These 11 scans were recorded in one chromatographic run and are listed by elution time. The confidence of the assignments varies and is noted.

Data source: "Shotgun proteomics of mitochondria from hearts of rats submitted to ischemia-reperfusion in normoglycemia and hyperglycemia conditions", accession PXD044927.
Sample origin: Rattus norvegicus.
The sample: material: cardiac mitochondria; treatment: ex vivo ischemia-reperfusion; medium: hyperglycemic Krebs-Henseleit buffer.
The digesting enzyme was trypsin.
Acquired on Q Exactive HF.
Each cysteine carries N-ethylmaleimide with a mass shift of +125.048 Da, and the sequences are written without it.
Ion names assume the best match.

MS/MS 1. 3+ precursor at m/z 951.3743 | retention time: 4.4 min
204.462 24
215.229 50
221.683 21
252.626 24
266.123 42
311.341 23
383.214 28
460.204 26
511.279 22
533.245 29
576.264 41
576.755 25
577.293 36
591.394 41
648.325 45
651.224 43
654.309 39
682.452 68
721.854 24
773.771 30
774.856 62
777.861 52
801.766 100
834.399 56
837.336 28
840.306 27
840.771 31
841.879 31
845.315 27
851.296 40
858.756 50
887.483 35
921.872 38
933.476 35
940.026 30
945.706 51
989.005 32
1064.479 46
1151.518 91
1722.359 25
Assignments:
* 266.123 = b2
* 383.214 = y3
* 460.204 = b4
* 511.279 = y4
* 576.264 = y10(2+)
* 648.325 = y5
* 651.224 = b11(2+)
* 654.309 = y12(2+)
* 801.766 = b14(2+)
* 834.399 = y7
* 851.296 = b15(2+)
* 945.706 = p-NH3(3+)
* 1064.479 = y9
* 1151.518 = y10
Peptide candidates: {"HQGHHDEDDDDEDGVSTEGEHQAHR": 0.90}
Cleavages seen: 11 of 24; Source protein: Histidine-rich calcium binding protein (Hrc, Q80W59); Position in protein: 213-237; Observed mass: 2851.101 Da

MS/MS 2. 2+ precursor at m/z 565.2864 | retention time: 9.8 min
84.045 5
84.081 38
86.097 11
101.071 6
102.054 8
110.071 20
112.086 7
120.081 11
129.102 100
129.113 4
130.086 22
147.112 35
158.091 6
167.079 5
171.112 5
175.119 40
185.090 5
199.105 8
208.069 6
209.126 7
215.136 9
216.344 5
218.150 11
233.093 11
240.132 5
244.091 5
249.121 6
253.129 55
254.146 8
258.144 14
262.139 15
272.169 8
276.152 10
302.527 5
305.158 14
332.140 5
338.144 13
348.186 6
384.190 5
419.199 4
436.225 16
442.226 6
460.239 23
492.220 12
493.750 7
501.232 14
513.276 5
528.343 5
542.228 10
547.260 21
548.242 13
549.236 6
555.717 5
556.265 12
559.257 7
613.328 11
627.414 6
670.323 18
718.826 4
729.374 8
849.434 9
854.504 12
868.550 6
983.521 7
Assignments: -
Peptide candidates: no confident match
Observed mass: 1128.558 Da

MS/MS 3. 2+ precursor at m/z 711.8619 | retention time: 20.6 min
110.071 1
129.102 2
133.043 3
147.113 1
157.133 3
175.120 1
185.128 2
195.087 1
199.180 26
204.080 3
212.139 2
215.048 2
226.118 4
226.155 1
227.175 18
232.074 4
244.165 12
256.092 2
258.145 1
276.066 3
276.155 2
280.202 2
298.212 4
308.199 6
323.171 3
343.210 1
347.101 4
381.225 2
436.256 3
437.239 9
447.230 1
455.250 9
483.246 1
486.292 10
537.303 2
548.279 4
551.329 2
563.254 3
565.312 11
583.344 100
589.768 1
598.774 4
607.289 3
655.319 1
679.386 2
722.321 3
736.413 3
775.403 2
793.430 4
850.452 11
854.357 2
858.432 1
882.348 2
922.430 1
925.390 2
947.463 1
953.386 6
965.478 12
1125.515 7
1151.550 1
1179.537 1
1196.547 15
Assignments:
* 110.071 = imm(H)
* 129.102 = y1-H2O
* 147.113 = y1
* 199.180 = a2
* 226.155 = y2-H2O
* 227.175 = b2
* 244.165 = y2
* 280.202 = b3-H2O
* 298.212 = b3
* 563.254 = y9(2+)
* 589.768 = y10-H2O(2+)
* 598.774 = y10(2+)
* 655.319 = y11(2+)
* 1125.515 = y9
* 1151.550 = a10
* 1179.537 = b10
* 1196.547 = y10
Peptide candidates: {"LLAQHATSECPK": 0.35}
Observed mass: 1421.709 Da

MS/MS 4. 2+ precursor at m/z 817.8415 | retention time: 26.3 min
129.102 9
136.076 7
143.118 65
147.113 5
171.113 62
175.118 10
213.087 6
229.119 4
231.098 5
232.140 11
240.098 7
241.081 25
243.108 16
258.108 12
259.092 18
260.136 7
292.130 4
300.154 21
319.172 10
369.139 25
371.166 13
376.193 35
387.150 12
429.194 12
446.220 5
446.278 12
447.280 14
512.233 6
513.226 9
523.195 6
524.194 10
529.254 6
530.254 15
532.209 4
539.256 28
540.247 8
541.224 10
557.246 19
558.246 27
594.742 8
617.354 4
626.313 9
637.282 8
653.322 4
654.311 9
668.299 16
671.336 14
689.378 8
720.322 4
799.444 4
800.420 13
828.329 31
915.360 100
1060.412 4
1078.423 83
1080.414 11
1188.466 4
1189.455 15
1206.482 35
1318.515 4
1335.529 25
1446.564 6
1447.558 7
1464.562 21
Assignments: -
Peptide candidates: unknown
Observed mass: 1633.668 Da

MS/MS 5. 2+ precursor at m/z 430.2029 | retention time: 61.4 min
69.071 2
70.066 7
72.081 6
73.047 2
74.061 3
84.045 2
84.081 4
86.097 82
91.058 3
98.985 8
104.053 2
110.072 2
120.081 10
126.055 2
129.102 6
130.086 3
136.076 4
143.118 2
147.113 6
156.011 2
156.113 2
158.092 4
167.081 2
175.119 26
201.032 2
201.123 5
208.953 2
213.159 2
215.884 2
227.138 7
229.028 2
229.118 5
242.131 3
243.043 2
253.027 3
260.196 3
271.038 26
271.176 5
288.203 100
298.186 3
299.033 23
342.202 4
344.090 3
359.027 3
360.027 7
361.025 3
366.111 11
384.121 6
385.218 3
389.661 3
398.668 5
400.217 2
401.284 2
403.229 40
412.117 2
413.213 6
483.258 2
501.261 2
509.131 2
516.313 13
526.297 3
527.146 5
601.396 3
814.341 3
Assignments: -
Peptide candidates: no confident match
Observed mass: 858.391 Da

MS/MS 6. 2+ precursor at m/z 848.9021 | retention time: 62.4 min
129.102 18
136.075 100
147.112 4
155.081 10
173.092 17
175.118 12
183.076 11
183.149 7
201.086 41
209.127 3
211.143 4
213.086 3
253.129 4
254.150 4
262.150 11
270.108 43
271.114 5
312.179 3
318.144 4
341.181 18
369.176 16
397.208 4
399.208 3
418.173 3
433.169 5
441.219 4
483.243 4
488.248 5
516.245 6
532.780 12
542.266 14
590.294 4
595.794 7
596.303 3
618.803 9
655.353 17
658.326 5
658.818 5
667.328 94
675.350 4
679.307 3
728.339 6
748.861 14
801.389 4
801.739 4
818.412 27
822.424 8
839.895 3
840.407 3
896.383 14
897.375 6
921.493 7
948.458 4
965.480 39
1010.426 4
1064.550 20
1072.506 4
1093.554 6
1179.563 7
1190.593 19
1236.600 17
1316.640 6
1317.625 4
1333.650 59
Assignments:
* 136.075 = imm(Y)
* 173.092 = a2
* 175.118 = y1
* 183.076 = b2-H2O
* 201.086 = b2
* 262.150 = y2
* 399.208 = y3
* 748.861 = y12(2+)
* 839.895 = p-H2O(2+)
* 1072.506 = y8
Peptide candidates: {"AENPRGEIYHMHSR": 0.30}
Observed mass: 1695.790 Da

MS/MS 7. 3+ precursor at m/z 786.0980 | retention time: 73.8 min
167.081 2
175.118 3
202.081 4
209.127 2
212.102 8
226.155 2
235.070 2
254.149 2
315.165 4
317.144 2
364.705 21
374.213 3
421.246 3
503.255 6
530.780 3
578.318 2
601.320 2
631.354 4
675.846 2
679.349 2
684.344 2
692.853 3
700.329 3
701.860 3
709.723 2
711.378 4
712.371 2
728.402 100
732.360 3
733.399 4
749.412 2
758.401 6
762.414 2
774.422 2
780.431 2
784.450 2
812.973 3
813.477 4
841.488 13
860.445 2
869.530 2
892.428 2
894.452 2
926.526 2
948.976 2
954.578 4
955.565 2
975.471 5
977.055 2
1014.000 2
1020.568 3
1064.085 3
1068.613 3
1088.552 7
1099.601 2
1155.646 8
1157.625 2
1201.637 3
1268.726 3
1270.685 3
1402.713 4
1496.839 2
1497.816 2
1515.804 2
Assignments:
* 175.118 = y1
* 578.318 = b11(2+)
* 601.320 = y11(2+)
* 762.414 = y21(3+)
* 780.431 = p-NH3(3+)
* 975.471 = y9
* 1068.613 = b10
* 1088.552 = y10
* 1155.646 = b11
* 1201.637 = y11
* 1268.726 = b12
* 1270.685 = y12-H2O
Peptide candidates: {"ANTPELKKSVSLLSLSTPNSNR": 0.40}
Observed mass: 2355.272 Da

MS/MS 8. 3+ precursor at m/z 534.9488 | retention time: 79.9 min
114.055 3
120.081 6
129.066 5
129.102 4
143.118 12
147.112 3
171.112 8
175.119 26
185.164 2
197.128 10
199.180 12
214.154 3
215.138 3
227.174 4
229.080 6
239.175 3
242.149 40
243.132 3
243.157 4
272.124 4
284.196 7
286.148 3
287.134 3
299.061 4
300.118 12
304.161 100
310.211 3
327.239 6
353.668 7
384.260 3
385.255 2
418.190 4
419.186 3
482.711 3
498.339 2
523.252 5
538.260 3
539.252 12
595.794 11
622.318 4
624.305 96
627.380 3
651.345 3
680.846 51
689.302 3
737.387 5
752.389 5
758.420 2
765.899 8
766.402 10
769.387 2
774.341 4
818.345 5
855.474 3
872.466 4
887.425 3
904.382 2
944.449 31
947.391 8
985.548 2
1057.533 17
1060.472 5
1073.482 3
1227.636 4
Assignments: -
Peptide candidates: no peptide assigned
Observed mass: 1601.825 Da

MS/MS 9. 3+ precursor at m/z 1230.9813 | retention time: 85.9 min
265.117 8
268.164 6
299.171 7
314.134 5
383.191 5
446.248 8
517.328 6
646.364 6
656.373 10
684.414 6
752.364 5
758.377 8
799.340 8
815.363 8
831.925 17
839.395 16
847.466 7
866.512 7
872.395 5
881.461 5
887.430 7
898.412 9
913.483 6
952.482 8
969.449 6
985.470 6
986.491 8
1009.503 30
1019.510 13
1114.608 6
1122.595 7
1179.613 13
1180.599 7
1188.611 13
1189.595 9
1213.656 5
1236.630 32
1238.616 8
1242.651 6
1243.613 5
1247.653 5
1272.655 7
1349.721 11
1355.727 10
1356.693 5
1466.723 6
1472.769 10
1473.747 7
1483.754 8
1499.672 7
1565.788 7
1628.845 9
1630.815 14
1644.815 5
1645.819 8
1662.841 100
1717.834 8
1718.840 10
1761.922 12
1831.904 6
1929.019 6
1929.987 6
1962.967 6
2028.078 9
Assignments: -
Peptide candidates: none found
Observed mass: 3689.922 Da

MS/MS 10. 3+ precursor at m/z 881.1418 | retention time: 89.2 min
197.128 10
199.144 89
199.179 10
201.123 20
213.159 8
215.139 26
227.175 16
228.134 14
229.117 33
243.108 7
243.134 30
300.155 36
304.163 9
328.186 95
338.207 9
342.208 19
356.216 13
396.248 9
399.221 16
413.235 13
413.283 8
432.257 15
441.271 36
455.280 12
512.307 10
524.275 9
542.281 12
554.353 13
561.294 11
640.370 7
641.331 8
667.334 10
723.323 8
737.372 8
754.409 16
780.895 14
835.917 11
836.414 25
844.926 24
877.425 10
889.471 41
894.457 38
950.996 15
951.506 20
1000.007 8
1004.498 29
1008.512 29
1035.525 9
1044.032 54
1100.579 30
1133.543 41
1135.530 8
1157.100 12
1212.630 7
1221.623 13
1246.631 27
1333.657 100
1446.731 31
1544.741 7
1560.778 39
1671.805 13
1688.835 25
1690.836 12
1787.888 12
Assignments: -
Peptide candidates: no confident match
Observed mass: 2640.404 Da
A peptide near this m/z would explain some peaks: VVELLADIVQNISLEDSQIEKER, charge 3, m/z 880.80; its peaks: b2 199.144, y2 304.163, b3 328.186, y3 432.257, b4 441.271, b5 554.353, y7 889.471, y8 1004.498, y9 1133.543, y10 1246.631, y11 1333.657, y13 1560.778, y14 1688.835

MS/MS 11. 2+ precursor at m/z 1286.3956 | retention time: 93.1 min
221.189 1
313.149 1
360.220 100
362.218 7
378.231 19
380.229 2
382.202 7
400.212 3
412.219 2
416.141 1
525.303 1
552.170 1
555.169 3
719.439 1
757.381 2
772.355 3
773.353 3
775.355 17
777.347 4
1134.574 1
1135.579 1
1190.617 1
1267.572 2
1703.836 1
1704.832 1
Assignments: -
Peptide candidates: not identified
Observed mass: 2570.777 Da